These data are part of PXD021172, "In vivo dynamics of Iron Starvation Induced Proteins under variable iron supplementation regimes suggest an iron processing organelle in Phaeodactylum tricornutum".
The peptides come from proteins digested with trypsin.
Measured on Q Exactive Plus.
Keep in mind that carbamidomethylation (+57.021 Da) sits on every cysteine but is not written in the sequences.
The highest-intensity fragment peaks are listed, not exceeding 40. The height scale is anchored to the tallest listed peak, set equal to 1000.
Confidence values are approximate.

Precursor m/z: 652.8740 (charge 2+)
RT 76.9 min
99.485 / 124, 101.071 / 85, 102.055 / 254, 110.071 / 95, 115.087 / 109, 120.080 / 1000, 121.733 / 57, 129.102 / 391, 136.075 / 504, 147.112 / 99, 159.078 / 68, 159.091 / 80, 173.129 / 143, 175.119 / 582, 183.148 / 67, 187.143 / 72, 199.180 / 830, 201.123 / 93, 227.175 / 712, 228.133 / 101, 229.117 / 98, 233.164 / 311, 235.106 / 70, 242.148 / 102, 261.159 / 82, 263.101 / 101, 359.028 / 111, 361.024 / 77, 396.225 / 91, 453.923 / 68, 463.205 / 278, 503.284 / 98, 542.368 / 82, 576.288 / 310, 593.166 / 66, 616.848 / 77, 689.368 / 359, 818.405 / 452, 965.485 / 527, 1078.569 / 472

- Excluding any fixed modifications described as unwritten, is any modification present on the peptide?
  No, none.

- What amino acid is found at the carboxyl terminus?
  R, that is, arginine.

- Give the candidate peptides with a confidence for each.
  LLLFELICQR
Match confidence: 99%

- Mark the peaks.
  175.119 y(1) | 463.205 y(3) | 576.288 y(4) | 689.368 y(5) | 818.405 y(6) | 965.485 y(7) | 1078.569 y(8) | 227.175 b(2) | 199.180 a(2) | 233.164 internal LF-CO | 261.159 internal LF | 503.284 internal LLFE | 101.071 imm Q | 102.055 imm E | 120.080 imm F